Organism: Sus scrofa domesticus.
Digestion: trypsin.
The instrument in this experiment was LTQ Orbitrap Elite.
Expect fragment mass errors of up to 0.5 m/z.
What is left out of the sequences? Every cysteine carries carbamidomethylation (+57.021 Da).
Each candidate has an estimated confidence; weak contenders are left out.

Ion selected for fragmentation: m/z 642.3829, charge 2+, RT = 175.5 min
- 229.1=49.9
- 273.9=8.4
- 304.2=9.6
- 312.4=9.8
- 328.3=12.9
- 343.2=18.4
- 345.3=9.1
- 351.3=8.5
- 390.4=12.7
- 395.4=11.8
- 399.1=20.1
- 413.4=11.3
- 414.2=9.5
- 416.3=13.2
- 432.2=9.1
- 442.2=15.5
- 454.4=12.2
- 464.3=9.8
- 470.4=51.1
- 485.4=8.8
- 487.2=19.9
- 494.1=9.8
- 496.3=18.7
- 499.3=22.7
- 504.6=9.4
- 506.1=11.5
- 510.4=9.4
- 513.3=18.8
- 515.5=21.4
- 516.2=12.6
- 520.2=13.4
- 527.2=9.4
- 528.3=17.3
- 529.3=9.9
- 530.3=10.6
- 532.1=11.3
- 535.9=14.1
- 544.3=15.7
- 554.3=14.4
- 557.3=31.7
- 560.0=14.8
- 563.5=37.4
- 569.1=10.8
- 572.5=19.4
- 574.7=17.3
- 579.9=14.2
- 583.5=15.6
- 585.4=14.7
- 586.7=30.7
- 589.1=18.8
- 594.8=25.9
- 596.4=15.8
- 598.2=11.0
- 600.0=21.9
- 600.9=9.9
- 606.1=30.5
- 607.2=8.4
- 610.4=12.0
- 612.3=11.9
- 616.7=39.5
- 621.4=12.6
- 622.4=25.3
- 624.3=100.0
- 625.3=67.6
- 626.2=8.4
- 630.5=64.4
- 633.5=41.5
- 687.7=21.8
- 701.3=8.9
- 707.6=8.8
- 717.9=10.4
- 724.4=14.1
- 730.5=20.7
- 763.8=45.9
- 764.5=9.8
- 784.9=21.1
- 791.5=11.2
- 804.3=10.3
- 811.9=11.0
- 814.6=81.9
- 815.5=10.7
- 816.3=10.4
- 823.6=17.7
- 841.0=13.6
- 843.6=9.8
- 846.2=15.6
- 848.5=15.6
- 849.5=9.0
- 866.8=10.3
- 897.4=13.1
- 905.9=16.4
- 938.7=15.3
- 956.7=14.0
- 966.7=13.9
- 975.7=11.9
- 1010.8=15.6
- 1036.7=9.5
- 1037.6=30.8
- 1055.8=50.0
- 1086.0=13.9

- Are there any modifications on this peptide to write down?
  None.

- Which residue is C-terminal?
  The residue is leucine or isoleucine (L/I).

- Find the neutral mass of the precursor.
  The calculation (m/z − 1.00728) × 2 returns 1282.751 Da.

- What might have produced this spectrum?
  SSVPVPYIIVPL 0.99

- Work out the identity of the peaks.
  * 229.1 = y2
* 328.3 = y3
* 470.4 = b5
* 633.5 = precursor-H2O(2+)
* 730.5 = b7
* 814.6 = y7
* 815.5 = y7 isotope
* 843.6 = b8
* 956.7 = b9
* 1010.8 = y9
* 1055.8 = b10

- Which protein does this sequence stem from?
  Complement C3 (C3, P01025), residues 890 to 901; number of other genes with the same peptide: 2.